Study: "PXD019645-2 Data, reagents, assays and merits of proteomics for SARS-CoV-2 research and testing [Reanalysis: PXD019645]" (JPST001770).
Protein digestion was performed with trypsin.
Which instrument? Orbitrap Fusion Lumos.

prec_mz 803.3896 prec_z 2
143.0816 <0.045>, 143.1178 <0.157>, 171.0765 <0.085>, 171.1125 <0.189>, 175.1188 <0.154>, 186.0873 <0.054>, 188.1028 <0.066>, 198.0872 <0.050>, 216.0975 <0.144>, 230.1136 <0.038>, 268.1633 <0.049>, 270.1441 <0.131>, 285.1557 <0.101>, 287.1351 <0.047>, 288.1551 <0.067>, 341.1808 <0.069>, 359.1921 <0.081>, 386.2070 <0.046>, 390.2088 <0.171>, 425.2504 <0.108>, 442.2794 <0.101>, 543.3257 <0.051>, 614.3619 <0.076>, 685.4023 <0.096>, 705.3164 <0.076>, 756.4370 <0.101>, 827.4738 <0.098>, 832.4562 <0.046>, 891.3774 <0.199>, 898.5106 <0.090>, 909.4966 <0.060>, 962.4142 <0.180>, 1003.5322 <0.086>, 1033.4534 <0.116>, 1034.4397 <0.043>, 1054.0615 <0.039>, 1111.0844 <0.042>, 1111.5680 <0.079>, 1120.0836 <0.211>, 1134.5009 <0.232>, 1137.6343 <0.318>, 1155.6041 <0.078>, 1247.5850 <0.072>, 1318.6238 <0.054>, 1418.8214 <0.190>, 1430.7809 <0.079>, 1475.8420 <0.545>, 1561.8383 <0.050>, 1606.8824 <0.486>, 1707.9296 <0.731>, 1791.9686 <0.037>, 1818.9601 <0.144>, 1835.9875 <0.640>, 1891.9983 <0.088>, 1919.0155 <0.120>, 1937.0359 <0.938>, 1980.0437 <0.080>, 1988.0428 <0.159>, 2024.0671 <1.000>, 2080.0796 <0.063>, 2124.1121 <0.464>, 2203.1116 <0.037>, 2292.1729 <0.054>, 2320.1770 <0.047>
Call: STVALTAAGEAEDGTGR, probability 0.99
Mods: none
Chemical formula: C64H108N20O28
Calculated mass: 1604.7642 Da
Order not shown by the fragments: S1-V3, G9-E10, A11-D13, G14-G16
Explained peaks: {"y1": 175.1188, "y4": 390.2088, "y7": 705.3164, "y9": 891.3774, "y10": 962.4142, "y11": 1033.4534, "y12": 1134.5009, "y13": 1247.5850, "y14": 1318.6238, "b3": 288.1551, "b4": 359.1921, "b2-H2O": 171.0765, "b3-H2O": 270.1441, "b4-H2O": 341.1808}